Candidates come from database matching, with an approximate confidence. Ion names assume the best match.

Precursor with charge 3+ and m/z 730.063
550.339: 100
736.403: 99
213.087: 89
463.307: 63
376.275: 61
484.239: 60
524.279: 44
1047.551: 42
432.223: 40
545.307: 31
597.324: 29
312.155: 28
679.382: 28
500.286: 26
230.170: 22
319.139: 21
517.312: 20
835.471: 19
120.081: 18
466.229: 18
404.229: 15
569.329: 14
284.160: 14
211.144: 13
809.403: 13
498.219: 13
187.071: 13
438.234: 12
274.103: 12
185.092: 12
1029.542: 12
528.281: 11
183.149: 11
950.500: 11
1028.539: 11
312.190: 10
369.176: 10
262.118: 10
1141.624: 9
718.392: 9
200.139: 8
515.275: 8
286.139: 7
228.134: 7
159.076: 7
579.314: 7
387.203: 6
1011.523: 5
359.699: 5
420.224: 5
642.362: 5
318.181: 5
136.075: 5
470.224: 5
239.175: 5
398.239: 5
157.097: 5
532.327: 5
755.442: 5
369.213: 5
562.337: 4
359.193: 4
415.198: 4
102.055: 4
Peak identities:
102.06 E immonium
120.08 F immonium
157.10 internal VG
159.08 internal TG
183.15 internal IP-CO
185.09 internal PD-CO
187.07 internal GE
200.14 internal NI-CO
211.14 internal IP
213.09 internal PD
228.13 internal NI
230.17 intact tag
262.12 internal FN
274.10 internal TGD
286.14 internal GDI
312.16 internal PDV
312.19 internal PLT
318.18 b3
319.14 internal GFN
359.70 y5-H2O^2
369.18 internal PDVG
369.21 internal PLTG
376.28 y1
404.23 a4
415.20 b4-NH3
432.22 b4
463.31 y2
484.24 internal PLTGD
498.22 internal PDVGE
515.28 y8-H2O^2
517.31 a5
524.28 y8^2
528.28 b5-NH3
532.33 y3-H2O
545.31 b5
550.34 y3
597.32 internal PLTGDI
642.36 b6
679.38 y4
718.39 y5-H2O
736.40 y5
755.44 b7
835.47 y6
950.50 y7
1028.54 b10
1029.54 y8-H2O
1047.55 y8
1141.62 b11
Proposed peptide: IGFNIPLTGDIPDVGESSK(tmt)
Confidence in the match: secure
Calculated mass: 2187.1626 Da
Backbone bonds with an ion: 14 of 18
Precursor neutral mass: 2187.167 Da
Order not fixed by the main ion series: I1-F3, T8-D10

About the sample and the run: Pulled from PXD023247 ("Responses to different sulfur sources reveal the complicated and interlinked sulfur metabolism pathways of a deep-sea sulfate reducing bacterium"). Sample species: Oceanidesulfovibrio marinus. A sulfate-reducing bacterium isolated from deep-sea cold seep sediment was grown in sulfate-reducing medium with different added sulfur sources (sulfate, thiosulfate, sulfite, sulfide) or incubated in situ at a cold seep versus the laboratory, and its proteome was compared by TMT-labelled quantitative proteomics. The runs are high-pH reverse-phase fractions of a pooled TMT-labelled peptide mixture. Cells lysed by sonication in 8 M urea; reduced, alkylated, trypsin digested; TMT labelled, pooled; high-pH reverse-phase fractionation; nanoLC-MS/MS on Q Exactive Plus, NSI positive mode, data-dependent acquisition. Protease used: trypsin. Precursors were fragmented using HCD; instrument: Q Exactive Plus.